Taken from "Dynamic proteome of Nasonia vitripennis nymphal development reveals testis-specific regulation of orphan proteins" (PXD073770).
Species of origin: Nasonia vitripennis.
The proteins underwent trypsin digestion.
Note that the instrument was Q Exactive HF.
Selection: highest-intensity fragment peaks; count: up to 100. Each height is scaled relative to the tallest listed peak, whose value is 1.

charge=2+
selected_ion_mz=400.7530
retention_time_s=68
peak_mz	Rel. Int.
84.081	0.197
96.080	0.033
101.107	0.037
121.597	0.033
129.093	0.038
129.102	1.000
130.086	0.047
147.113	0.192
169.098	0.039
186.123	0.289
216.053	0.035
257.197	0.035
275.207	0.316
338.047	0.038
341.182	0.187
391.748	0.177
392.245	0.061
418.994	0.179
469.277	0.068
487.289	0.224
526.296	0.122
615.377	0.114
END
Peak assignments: imm K-17 84.081; imm K 101.107; y1-18 129.102; y1-17 130.086; y1 147.113; b2-17 169.098; b2 186.123; y2-18 257.197; y2 275.207; int(KPD) 341.182; prec-18^2 391.748; y4-18 469.277; y4 487.289; b5 526.296; y5 615.377
Peptide: GKKPDKK [near certain]
Modifications: none
Elemental formula: C35H65N11O10
Monoisotopic mass: 799.4916 Da
Matched intensity: 88%
Source protein: Chromo domain-containing protein (A0A7M7G1I4)
Residues: 260-266
Protein's organism: Nasonia vitripennis
Precursor neutral mass: 799.491 Da
Order not shown by the fragments: G1-K2, P4-D5